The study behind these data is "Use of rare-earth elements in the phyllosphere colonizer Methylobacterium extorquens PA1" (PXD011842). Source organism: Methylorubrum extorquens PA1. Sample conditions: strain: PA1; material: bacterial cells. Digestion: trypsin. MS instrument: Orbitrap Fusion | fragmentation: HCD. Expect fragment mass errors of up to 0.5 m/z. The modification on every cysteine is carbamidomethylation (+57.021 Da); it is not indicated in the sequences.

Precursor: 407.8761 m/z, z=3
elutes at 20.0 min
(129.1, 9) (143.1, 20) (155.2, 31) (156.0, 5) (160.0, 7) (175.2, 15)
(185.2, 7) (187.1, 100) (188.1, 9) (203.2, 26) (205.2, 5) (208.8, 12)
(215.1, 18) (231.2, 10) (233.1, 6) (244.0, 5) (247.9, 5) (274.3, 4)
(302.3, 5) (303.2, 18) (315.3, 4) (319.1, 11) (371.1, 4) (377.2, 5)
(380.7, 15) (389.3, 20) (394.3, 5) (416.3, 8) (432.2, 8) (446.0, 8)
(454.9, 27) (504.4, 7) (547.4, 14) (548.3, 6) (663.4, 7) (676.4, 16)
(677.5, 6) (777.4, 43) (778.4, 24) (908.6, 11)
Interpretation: TLVMTEDEKR (confidence 0.99)
Mods: none
Elemental formula: C50H88N14O19S
Bond coverage: 8 of 9
Taxon: Methylorubrum extorquens
Measured neutral mass: 1220.606 Da
Labelled peaks:
- 175.2: y1
- 187.1: a2
- 215.1: b2
- 303.2: y2
- 380.7: y6-NH3 2+ or y6-H2O 2+
- 389.3: y6 2+
- 432.2: y3
- 454.9: y7 2+
- 504.4: y8 2+
- 547.4: y4
- 548.3: y4 iso1
- 676.4: y5
- 677.5: y5 iso1
- 777.4: y6
- 778.4: y6 iso1
- 908.6: y7